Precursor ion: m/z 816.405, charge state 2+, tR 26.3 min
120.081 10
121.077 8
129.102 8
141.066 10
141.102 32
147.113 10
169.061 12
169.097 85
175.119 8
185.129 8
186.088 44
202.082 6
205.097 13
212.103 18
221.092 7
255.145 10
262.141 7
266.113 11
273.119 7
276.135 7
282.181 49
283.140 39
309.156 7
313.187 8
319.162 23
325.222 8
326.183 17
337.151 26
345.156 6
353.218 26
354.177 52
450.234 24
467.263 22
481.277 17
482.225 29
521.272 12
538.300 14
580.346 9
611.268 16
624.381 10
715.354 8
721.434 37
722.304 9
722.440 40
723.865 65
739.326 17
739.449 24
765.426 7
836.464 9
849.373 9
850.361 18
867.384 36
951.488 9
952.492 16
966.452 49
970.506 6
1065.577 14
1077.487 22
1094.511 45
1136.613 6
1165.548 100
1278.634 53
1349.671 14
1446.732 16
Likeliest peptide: ANPALAQVQQEYGDK
Estimated confidence: 0.99
Mods: none
Calculated mass: 1630.7951 Da
Intensity explained: 81%
Protein match: Lipoprotein (MXAN_4966, Q1D2K1)
Residues: 222-236
Precursor neutral mass: 1630.795 Da
Order not shown by the fragments: A1-N2
Fragment assignments: 1165.548 (y10), 169.097 (internal-PA), 723.865 (y13++), 1278.634 (y11), 354.177 (b4), 966.452 (y8), 282.181 (internal-PAL), 1094.511 (y9), 186.088 (b2), 283.140 (b3), 867.384 (y7), 141.102 (internal-PA-CO), 482.225 (y4), 337.151 (b4-NH3), 353.218 (internal-PALA), 450.234 (b5-NH3), 319.162 (y3), 1077.487 (y9-NH3), 467.263 (b5), 212.103 (internal-NP), 850.361 (y7-NH3), 326.183 (a4), 481.277 (internal-PALAQ), 739.326 (y6), 1446.732 (y13), 611.268 (y5), 538.300 (b6), 1349.671 (y12), 169.061 (b2-NH3), 521.272 (b6-NH3), 266.113 (b3-NH3), 147.113 (y1), 255.145 (a3), 722.304 (y6-NH3), 580.346 (internal-PALAQV), 849.373 (y7-H2O), 715.354 (y13-NH3++), 129.102 (y1-H2O), 185.129 (internal-AL), 313.187 (internal-LAQ), 765.426 (b8), 221.092 (internal-YG), 262.141 (y2)

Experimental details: The sample derives from Myxococcus xanthus DK 1622. The study asks how PilY1 and four minor pilins contribute to type IVa pilus extension in Myxococcus xanthus. Label-free proteomics was used on whole-cell extracts of cells grown on CTT agar and on pull-downs of tagged PilY1.3 or PilW3 against tagged GFP controls, to find interaction partners within the pilus machine. Conditions of this sample: strain: DK1622 derivative. Digestion was done with trypsin. The measurements were made on Q Exactive.